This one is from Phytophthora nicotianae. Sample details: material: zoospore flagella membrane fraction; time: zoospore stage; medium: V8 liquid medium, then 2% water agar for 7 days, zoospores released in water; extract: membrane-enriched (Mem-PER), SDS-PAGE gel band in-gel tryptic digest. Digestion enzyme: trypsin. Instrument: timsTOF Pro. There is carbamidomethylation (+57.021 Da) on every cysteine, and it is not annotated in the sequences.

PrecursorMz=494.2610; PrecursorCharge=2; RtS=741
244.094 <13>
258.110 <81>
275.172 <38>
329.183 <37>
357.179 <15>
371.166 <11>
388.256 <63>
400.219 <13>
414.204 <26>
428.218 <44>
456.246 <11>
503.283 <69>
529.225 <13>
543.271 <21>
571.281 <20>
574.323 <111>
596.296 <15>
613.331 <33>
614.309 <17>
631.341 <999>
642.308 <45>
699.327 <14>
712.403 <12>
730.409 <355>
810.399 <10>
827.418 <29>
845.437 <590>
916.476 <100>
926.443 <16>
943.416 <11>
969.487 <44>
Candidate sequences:
  AADVGADLAGK 0.99
Elemental formula: C41H70N12O16; Explained intensity: 90%; Backbone bonds with an ion: 8 of 10; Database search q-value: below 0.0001; Order taken from the database: A9-K11
Ions assigned: 244.094 (internal GAD) | 258.110 (b3) | 275.172 (y3) | 329.183 (a4) | 357.179 (b4) | 388.256 (y4) | 414.204 (b5) | 503.283 (y5) | 574.323 (y6) | 613.331 (y7-18) | 614.309 (y7-17) | 631.341 (y7) | 712.403 (y8-18) | 730.409 (y8) | 827.418 (y9-18) | 845.437 (y9) | 916.476 (y10)